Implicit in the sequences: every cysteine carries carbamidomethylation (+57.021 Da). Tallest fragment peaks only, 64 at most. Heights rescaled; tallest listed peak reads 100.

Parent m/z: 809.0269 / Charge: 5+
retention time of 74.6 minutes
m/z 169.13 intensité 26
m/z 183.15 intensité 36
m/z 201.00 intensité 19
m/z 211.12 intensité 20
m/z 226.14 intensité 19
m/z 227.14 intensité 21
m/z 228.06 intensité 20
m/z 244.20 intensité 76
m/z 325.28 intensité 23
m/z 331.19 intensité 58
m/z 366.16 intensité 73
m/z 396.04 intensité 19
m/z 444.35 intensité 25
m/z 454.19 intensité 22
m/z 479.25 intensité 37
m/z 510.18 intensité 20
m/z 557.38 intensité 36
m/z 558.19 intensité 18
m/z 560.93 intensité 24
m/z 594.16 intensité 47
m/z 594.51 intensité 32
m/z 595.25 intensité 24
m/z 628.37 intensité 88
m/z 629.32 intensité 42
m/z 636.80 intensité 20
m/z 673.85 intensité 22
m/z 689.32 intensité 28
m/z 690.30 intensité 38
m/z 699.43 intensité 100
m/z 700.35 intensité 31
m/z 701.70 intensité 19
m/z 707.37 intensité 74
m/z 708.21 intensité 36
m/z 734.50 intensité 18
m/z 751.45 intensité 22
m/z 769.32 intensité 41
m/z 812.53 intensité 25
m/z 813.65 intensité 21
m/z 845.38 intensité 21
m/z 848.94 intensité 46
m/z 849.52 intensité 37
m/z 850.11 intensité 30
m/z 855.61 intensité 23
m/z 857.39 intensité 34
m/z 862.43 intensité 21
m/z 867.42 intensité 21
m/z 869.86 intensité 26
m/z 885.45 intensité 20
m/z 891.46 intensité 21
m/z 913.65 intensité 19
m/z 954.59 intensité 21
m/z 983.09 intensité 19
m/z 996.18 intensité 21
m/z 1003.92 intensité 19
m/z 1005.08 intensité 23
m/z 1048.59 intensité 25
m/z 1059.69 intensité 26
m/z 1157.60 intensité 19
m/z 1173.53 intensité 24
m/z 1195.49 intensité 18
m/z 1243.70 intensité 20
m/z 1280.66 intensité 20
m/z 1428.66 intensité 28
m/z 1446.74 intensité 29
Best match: DIHLDLPSNNNLVSKDTEEPLPVKESDQTLAALLSPK
How sure: 99%
Mods: none
Molecular formula: C176H290N46O62
Calculated monoisotopic mass: 4040.0954 Da
Intensity explained: 53%
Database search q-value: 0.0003
Source protein: Protein SON (SON, P18583)
Position in protein: 1663-1699
Neutral mass: 4040.098 Da
Order not fixed by the main ion series: D1-H3, P7-S8, N9-L12, V13-E18, E19-L21, P22-E25, S26-Q28, P36-K37
Peaks accounted for:
699.43  y_7
628.37  y_6
244.20  y_2
707.37  b_6
366.16  b_3
331.19  y_3
594.16  b_5
848.94  y_16^2
629.32  y_6 iso1
479.25  b_4
708.21  b_6 iso1
557.38  y_5
700.35  y_7 iso1
1428.66  b_13-NH3
689.32  b_6-H2O
812.53  y_8
444.35  y_4
1173.53  b_21^2
673.85  b_12^2
227.14  y_2-NH3
891.46  b_8
211.12  b_2-H2O
1243.70  y_12
913.65  y_9
226.14  y_2-H2O
1003.92  b_18^2

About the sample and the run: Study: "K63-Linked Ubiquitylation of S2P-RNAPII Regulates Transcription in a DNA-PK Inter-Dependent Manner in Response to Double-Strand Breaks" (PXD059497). The sample originates from Homo sapiens. Recorded for this sample: strain: U2OS; material: cell lysate immunoprecipitate; treatment: neocarzinostatin; time: 2 h; antibody: control IgG; extract: immunoprecipitation, on-bead digestion. Peptides were produced with trypsin as the protease. The measurements used Orbitrap Fusion Lumos as the mass spectrometer and HCD for fragmentation. Low-resolution MS/MS; allow 0.5 m/z on fragment masses.